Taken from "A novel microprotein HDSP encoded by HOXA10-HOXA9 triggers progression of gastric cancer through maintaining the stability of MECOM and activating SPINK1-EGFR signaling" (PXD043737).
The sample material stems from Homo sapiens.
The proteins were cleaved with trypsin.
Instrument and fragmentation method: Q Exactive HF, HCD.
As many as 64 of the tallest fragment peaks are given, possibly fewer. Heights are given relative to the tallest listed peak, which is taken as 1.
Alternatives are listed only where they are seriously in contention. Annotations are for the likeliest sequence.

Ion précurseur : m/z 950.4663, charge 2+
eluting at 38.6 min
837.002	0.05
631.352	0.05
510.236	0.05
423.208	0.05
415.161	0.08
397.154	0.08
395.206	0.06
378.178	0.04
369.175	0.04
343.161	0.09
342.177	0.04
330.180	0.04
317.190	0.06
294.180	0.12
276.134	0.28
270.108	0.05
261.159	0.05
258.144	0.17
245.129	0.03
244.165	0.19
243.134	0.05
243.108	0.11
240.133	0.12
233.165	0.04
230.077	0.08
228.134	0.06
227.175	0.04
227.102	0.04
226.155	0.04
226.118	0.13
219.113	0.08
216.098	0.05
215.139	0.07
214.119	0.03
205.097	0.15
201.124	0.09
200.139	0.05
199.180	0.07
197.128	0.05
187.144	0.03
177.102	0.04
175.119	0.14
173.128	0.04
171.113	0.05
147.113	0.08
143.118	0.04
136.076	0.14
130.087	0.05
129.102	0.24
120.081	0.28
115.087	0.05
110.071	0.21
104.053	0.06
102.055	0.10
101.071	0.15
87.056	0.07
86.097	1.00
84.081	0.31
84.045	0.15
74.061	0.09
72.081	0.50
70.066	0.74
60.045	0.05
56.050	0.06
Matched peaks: 175.12 is y1; 317.19 is y3; 631.35 is y6; 205.10 is b2; 276.13 is b3; 177.10 is a2; 60.05 is Imm-S; 70.07 is Imm-P; 72.08 is Imm-V; 74.06 is Imm-T; 84.05 is Imm-E-H2O; 84.08 is Imm-K-NH3; 102.06 is Imm-E; 120.08 is Imm-F
Sequences that fit:
1) GFAFVTFESPADAKDAAR, 0.90
Mods: none | Molecular formula: C86H126N22O27 | Calculated monoisotopic mass: 1898.9163 Da | Precursor mass error: +0.9 ppm | Matched intensity: 39% | Bond coverage: 5 of 17 | Measured neutral mass: 1898.918 Da | Order not shown by the fragments: G1-F2, F4-D12, A13-D15